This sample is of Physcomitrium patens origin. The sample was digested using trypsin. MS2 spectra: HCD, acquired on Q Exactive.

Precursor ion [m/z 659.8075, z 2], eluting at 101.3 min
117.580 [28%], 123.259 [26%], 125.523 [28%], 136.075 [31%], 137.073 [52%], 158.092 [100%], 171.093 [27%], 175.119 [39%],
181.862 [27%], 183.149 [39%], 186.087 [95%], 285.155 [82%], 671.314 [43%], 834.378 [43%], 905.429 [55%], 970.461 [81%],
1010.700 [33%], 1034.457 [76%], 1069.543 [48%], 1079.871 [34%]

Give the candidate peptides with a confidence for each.
NAVEAYVYSM(ox)R [confident, 99%]

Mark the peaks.
Imm-Y (136.075) | a2 (158.092) | y1 (175.119) | b2 (186.087) | b3 (285.155) | y5 (671.314) | y6 (834.378) | y8-CH4SO (970.461) | y8 (1034.457)

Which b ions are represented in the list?
b2 and b3.

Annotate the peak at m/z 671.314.
Peak at m/z 671.314, assigned y5: the last 5 residues (VYSMR), charge 1+.

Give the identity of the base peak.
The signal at m/z 158.092 corresponds to a2, namely the first 2 residues (NA), charge 1+, minus CO.